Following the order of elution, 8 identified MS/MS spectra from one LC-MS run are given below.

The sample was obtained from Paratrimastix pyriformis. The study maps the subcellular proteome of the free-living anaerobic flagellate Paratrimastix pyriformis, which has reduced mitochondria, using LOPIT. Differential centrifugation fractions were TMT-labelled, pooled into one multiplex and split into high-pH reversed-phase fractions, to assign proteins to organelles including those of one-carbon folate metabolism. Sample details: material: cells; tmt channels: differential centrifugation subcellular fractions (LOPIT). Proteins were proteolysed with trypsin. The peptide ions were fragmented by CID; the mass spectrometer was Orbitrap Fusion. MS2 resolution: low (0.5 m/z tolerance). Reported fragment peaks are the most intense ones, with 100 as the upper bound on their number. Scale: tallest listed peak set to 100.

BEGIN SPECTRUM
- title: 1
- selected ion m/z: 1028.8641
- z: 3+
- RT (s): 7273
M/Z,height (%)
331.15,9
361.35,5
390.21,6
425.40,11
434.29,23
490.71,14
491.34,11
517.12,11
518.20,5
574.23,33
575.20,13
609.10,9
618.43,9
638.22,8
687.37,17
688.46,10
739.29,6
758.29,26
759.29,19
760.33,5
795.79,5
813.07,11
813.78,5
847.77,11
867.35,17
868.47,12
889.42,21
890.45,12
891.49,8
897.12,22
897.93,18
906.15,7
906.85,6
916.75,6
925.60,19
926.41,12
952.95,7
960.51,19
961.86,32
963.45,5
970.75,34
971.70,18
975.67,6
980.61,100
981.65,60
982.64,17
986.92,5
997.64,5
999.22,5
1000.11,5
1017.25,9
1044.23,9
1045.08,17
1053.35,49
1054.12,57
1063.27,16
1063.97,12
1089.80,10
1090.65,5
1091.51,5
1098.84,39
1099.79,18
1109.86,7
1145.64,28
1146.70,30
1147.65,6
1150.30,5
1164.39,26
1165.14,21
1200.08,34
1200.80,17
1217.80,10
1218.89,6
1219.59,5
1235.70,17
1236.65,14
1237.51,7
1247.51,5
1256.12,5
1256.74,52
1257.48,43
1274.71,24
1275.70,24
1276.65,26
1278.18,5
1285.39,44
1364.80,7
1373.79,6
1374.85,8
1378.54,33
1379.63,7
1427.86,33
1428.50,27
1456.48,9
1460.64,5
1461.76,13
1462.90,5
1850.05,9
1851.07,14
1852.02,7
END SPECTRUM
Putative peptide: (tmt)-AHTVTQIPGTPYESVEGQAMALGWVGR (near certain, 99%)
Modified residues: a TMT 6/10/11-plex tag on the N-terminus | Chemical formula: C134[13C]4H215N36[15N]O41S | Theoretical neutral mass: 3083.5701 Da
Fragment annotation: 331.15 is y3; 517.12 is y4; 574.23 is y5; 758.29 is y7; 889.42 is y8; 960.51 is y9; 1145.64 is y11; 1274.71 is y12; 1373.79 is y13; 1460.64 is y14; 1850.05 is y17; 925.60 is y17^2+; 1053.35 is y20^2+; 1109.86 is y21^2+; 739.29 is b5; 867.35 is b6; 434.29 is b6^2+; 980.61 is b7; 490.71 is b7^2+; 1235.70 is b10; 618.43 is b10^2+; 813.07 is b13^2+; 906.15 is b15^2+; 970.75 is b16^2+; 999.22 is b17^2+; 1063.27 is b18^2+; 1098.84 is b19^2+; 1164.39 is b20^2+; 1200.08 is b21^2+; 1256.12 is b22^2+; 1044.23 is y20-18^2+; 963.45 is b7-17; 1217.80 is b10-18; 897.12 is b15-18^2+; 1054.12 is b18-18^2+; 1089.80 is b19-18^2+; 638.22 is b4 or y12^2+; 687.37 is y6 or y13^2+; 575.20 is y5 M+1; 868.47 is b6 M+1; 890.45 is y8 M+1; 981.65 is b7 M+1; 1218.89 is b10-18 M+1; 1236.65 is b10 M+1; 1275.70 is y12 M+1

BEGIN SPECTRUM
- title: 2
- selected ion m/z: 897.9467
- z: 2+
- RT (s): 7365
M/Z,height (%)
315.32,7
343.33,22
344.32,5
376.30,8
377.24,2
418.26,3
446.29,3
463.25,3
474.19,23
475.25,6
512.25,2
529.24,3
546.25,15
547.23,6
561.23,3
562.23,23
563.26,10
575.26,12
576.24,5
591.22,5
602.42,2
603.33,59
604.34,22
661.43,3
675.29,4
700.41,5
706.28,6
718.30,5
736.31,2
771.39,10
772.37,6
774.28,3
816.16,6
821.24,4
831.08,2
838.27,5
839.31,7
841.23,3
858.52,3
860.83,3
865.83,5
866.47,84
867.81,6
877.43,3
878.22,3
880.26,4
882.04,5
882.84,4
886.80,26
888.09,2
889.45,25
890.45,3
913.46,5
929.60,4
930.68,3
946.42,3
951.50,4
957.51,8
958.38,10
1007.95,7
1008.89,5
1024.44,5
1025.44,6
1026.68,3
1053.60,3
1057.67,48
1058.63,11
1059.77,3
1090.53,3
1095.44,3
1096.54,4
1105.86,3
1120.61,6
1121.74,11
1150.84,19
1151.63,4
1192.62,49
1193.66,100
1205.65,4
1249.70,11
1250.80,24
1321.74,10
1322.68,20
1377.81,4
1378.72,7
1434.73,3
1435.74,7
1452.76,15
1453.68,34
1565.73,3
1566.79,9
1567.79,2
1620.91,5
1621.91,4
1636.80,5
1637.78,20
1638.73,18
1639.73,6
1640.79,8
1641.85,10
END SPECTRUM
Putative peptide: (tmt)-LMEPAWYEQGWR (near certain, 99%)
Modified residues: a TMT 6/10/11-plex tag on the N-terminus | Chemical formula: C81[13C]4H120N19[15N]O21S | Theoretical neutral mass: 1793.8762 Da
Fragment annotation: 418.26 is y3; 546.25 is y4; 675.29 is y5; 838.27 is y6; 1024.44 is y7; 1095.44 is y8; 1192.62 is y9; 1321.74 is y10; 1452.76 is y11; 343.33 is b1; 474.19 is b2; 603.33 is b3; 700.41 is b4; 771.39 is b5; 957.51 is b6; 1120.61 is b7; 1249.70 is b8; 1377.81 is b9; 1620.91 is b11; 529.24 is y4-17; 315.32 is a1; 446.29 is a2; 575.26 is a3; 475.25 is b2 M+1; 547.23 is y4 M+1; 604.34 is b3 M+1; 772.37 is b5 M+1; 1621.91 is b11 M+1

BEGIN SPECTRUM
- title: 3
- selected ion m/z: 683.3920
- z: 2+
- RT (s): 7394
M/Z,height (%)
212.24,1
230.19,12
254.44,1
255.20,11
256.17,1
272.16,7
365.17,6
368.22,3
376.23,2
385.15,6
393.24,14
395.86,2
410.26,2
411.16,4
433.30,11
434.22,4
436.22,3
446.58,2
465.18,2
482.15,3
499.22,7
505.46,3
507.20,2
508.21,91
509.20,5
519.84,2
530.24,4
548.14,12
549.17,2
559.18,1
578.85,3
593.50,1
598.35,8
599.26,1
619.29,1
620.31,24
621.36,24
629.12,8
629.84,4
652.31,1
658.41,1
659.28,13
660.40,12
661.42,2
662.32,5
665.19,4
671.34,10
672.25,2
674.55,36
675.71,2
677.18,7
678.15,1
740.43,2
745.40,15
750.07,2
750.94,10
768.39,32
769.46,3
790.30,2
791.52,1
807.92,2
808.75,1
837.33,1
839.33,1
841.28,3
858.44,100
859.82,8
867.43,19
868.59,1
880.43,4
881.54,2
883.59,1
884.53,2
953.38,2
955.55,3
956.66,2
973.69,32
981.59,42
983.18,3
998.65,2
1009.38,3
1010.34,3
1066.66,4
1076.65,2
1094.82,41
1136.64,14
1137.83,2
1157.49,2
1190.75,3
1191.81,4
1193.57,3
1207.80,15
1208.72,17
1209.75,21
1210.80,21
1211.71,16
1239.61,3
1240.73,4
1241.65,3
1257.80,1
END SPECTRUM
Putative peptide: (tmt)-YDLFVNLPR (near certain, 99%)
Modified residues: a TMT 6/10/11-plex tag on the N-terminus | Chemical formula: C62[13C]4H101N14[15N]O16 | Theoretical neutral mass: 1364.7655 Da
Fragment annotation: 272.16 is y2; 385.15 is y3; 499.22 is y4; 598.35 is y5; 745.40 is y6; 858.44 is y7; 973.69 is y8; 393.24 is b1; 508.21 is b2; 621.36 is b3; 768.39 is b4; 867.43 is b5; 981.59 is b6; 255.20 is y2-17; 368.22 is y3-17; 955.55 is y8-18; 365.17 is a1; 740.43 is a4; 1066.66 is a7; 674.55 is precursor-18^2+; 509.20 is b2 M+1; 599.26 is y5 M+1; 769.46 is b4 M+1; 868.59 is b5 M+1; 956.66 is y8-18 M+1

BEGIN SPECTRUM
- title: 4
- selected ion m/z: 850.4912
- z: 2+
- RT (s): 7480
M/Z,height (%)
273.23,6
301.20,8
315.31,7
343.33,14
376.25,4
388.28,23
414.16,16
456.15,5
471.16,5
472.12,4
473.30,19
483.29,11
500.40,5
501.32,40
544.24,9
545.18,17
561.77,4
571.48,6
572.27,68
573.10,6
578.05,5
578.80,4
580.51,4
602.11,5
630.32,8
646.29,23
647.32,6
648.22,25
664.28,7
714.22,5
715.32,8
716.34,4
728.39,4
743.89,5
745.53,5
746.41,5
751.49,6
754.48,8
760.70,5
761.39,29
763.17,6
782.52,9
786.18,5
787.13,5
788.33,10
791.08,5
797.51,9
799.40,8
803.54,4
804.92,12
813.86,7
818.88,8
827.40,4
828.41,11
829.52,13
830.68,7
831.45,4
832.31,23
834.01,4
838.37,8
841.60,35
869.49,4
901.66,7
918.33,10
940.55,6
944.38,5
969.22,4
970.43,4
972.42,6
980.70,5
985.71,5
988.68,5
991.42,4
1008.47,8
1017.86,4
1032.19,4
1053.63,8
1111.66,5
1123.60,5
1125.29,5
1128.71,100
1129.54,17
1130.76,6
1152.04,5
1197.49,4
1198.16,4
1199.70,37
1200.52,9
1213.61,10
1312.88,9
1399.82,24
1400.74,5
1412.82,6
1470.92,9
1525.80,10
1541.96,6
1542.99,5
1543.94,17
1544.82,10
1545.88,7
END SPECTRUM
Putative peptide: (tmt)-ASLAPLSALC(cam)AQLR (near certain, 99%)
Modified residues: a TMT 6/10/11-plex tag on the N-terminus and carbamidomethylation on C10 | Chemical formula: C71[13C]4H131N20[15N]O21S | Theoretical neutral mass: 1698.9654 Da
Fragment annotation: 918.33 is y8; 1128.71 is y10; 1199.70 is y11; 1312.88 is y12; 1399.82 is y13; 301.20 is b1; 388.28 is b2; 501.32 is b3; 572.27 is b4; 782.52 is b6; 869.49 is b7; 940.55 is b8; 1053.63 is b9; 1213.61 is b10; 1412.82 is b12; 1525.80 is b13; 630.32 is y5-17; 1111.66 is y10-17; 483.29 is b3-18; 273.23 is a1; 473.30 is a3; 544.24 is a4; 754.48 is a6; 841.60 is precursor-18^2+; 573.10 is b4 M+1; 1129.54 is y10 M+1; 1200.52 is y11 M+1; 1400.74 is y13 M+1

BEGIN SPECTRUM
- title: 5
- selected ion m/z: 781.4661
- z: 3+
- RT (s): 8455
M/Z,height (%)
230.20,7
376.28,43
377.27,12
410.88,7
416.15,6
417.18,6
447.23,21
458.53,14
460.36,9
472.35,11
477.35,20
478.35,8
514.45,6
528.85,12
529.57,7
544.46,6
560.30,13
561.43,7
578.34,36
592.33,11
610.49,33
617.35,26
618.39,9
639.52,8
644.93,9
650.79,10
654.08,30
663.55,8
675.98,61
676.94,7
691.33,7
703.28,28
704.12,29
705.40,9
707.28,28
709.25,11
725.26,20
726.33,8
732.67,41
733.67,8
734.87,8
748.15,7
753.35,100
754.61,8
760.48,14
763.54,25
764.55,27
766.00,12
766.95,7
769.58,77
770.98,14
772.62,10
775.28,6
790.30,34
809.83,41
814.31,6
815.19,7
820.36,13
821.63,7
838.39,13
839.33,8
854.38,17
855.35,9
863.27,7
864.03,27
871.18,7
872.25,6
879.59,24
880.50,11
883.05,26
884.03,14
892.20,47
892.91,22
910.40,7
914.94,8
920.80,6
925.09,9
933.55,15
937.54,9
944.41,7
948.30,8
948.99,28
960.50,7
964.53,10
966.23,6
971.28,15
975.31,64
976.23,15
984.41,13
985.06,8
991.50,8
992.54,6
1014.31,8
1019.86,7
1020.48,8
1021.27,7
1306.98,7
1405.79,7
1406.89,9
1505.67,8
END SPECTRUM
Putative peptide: (tmt)-K(tmt)ENIIYMIDFGLAK(tmt) (near certain, 99%)
Modified residues: a TMT 6/10/11-plex tag on the N-terminus, a TMT 6/10/11-plex tag on K1 and a TMT 6/10/11-plex tag on K14 | Chemical formula: C101[13C]12H183N20[15N]3O27S | Theoretical neutral mass: 2341.3688 Da
Fragment annotation: 376.28 is y1; 447.23 is y2; 560.30 is y3; 617.35 is y4; 764.55 is y5; 879.59 is y6; 814.31 is y12^2+; 472.35 is b4^2+; 528.85 is b5^2+; 610.49 is b6^2+; 675.98 is b7^2+; 732.67 is b8^2+; 790.30 is b9^2+; 892.20 is b11^2+; 948.99 is b12^2+; 984.41 is b13^2+; 883.05 is b11-18^2+; 975.31 is b13-18^2+; 377.27 is y1 M+1; 618.39 is y4 M+1; 880.50 is y6 M+1

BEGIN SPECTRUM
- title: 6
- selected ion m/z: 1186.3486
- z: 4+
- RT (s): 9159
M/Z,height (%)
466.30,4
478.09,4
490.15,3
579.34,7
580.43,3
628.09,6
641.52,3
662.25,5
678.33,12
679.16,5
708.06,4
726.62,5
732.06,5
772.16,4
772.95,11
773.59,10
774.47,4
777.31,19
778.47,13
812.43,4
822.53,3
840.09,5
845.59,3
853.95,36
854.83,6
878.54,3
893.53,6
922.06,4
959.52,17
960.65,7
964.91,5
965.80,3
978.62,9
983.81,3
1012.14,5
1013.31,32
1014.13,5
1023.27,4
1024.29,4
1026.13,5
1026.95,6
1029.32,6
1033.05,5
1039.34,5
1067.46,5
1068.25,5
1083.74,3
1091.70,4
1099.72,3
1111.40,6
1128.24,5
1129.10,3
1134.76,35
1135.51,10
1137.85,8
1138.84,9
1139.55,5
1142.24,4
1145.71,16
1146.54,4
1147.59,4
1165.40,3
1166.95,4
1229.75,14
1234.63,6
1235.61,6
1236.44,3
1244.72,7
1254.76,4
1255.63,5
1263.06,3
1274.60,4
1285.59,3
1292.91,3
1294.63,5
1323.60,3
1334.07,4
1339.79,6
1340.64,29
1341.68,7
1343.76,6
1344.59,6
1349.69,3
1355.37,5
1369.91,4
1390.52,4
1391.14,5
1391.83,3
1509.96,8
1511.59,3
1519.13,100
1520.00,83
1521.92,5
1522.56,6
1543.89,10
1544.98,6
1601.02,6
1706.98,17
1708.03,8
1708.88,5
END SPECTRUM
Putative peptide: (tmt)-HVIVVTDNM(ox)C(cam)EYPC(cam)TPISIPETFVDHVVVWPSLGDNK(tmt) (near certain, 99%)
Modified residues: a TMT 6/10/11-plex tag on the N-terminus, oxidation on M9, carbamidomethylation on C10, carbamidomethylation on C14 and a TMT 6/10/11-plex tag on K37 | Chemical formula: C207[13C]8H331N49[15N]2O63S3 | Theoretical neutral mass: 4741.3636 Da
Fragment annotation: 959.52 is y7; 1145.71 is y8; 1244.72 is y9; 1343.76 is y10; 1134.76 is y18^2+; 1339.79 is y22^2+; 1519.13 is y25^2+; 1013.31 is y25^3+; 466.30 is b2; 579.34 is b3; 678.33 is b4; 777.31 is b5; 878.54 is b6; 1254.76 is b9; 1543.89 is b11; 1706.98 is b12; 853.95 is b12^2+; 580.43 is b3 M+1; 679.16 is b4 M+1; 960.65 is y7 M+1; 1146.54 is y8 M+1; 1344.59 is y10 M+1; 1544.98 is b11 M+1; 1708.03 is b12 M+1

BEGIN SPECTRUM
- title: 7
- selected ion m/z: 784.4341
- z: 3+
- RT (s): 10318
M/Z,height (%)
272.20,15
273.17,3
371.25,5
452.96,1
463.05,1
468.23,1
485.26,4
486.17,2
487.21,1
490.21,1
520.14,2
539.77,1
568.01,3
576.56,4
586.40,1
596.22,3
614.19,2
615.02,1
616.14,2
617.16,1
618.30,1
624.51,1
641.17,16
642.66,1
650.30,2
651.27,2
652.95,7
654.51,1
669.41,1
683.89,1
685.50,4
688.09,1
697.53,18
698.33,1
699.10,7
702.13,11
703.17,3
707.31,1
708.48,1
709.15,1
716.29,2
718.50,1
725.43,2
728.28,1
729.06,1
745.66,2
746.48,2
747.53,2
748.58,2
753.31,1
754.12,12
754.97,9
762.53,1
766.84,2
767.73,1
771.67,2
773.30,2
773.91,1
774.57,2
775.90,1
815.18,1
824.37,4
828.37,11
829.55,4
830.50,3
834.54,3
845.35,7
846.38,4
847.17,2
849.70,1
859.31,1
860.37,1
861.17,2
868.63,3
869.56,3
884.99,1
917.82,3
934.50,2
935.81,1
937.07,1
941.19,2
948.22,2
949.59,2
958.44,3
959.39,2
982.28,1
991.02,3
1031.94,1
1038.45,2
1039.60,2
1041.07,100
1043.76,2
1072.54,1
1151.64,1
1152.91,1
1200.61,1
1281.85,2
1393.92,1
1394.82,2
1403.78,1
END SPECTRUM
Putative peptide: (tmt)-ELGGIEPILEILC(cam)AENVPR (near certain, 99%)
Modified residues: a TMT 6/10/11-plex tag on the N-terminus and carbamidomethylation on C13 | Chemical formula: C101[13C]4H176N25[15N]O32S | Theoretical neutral mass: 2350.2769 Da
Fragment annotation: 272.20 is y2; 371.25 is y3; 485.26 is y4; 614.19 is y5; 845.35 is y7; 958.44 is y8; 576.56 is b9^2+; 641.17 is b10^2+; 697.53 is b11^2+; 754.12 is b12^2+; 991.02 is b16^2+; 596.22 is y5-18; 828.37 is b6 or y7-17; 615.02 is y5 M+1; 846.38 is y7 M+1; 959.39 is y8 M+1

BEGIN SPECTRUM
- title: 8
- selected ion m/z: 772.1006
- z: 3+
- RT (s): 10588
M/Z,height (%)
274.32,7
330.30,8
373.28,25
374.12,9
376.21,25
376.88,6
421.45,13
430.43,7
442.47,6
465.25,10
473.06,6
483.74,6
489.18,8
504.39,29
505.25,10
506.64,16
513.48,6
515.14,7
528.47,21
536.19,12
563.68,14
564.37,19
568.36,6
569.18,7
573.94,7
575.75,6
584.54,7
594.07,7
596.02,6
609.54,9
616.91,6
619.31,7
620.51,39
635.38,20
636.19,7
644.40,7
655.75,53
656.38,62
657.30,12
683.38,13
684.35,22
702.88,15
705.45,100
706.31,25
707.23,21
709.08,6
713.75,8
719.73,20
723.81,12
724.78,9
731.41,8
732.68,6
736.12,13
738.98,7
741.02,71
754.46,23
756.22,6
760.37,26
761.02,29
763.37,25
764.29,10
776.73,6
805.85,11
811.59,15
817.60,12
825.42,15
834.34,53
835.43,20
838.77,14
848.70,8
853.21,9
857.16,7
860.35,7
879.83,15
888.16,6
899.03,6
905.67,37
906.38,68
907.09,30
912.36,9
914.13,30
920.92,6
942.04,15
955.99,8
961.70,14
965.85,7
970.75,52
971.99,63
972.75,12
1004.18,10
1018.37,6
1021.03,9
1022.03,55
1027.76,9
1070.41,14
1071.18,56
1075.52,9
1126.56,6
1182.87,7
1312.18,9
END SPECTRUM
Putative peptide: (tmt)-LGGTTPGEIAIAVAAQMMVVR (very likely, 90%)
Modified residues: a TMT 6/10/11-plex tag on the N-terminus | Chemical formula: C98[13C]4H177N26[15N]O29S2 | Theoretical neutral mass: 2313.2751 Da
Fragment annotation: 274.32 is y2; 373.28 is y3; 504.39 is y4; 635.38 is y5; 763.37 is y6; 834.34 is y7; 905.67 is y8; 1075.52 is y10; 1126.56 is b10; 620.51 is b11^2+; 655.75 is b12^2+; 705.45 is b13^2+; 741.02 is b14^2+; 776.73 is b15^2+; 906.38 is b17^2+; 971.99 is b18^2+; 1021.03 is b19^2+; 374.12 is y3 M+1; 505.25 is y4 M+1; 636.19 is y5 M+1; 764.29 is y6 M+1; 835.43 is y7 M+1